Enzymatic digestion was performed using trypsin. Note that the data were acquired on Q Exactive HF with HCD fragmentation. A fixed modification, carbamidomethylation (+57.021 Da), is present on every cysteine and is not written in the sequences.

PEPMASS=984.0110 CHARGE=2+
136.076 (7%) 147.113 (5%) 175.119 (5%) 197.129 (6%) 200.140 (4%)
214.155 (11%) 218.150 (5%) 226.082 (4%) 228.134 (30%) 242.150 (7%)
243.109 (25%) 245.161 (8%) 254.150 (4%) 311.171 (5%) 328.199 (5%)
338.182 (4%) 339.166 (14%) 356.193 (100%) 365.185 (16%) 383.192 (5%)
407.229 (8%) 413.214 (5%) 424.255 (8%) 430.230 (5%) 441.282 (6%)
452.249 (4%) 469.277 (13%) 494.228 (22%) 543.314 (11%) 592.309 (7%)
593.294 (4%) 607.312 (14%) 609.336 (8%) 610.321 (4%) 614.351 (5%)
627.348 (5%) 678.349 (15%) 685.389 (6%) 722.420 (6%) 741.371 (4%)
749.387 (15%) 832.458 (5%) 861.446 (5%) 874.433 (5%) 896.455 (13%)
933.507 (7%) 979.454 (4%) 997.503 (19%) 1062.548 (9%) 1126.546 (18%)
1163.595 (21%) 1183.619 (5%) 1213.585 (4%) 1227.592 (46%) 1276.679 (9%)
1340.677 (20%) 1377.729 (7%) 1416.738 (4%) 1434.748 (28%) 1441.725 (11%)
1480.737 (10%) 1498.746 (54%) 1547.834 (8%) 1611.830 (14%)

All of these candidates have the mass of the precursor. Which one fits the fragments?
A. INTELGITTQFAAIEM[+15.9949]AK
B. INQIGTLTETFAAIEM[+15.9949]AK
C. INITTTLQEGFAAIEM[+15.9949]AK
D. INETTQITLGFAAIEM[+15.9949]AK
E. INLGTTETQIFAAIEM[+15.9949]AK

B, that is, INQIGTLTETFAAIEM[+15.9949]AK.

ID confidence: confident
Matched peaks: 147.11 is y1 | 200.14 is a2 | 214.16 is int. QI-CO | 218.15 is y2 | 228.13 is b2 | 242.15 is int. QI | 243.11 is int. NQ | 328.20 is a3 | 338.18 is b3-H2O | 339.17 is b3-NH3 | 356.19 is b3 | 365.19 is y3 | 413.21 is int. NQIG | 430.23 is y4-CH4SO | 441.28 is a4 | 452.25 is b4-NH3 | 469.28 is b4 | 494.23 is y4 | 543.31 is y5-CH4SO | 607.31 is y5 | 609.34 is b6-H2O | 610.32 is b6-NH3 | 614.35 is y6-CH4SO | 627.35 is b6 | 678.35 is y6 | 685.39 is y7-CH4SO | 722.42 is b7-H2O | 749.39 is y7 | 832.46 is y8-CH4SO | 861.45 is y16-H2O++ | 896.46 is y8 | 933.51 is y9-CH4SO | 997.50 is y9 | 1062.55 is y10-CH4SO | 1126.55 is y10 | 1163.60 is y11-CH4SO | 1227.59 is y11 | 1276.68 is y12-CH4SO | 1340.68 is y12 | 1377.73 is y13-CH4SO | 1434.75 is y14-CH4SO | 1441.73 is y13 | 1480.74 is y14-H2O | 1498.75 is y14 | 1547.83 is y15-CH4SO | 1611.83 is y15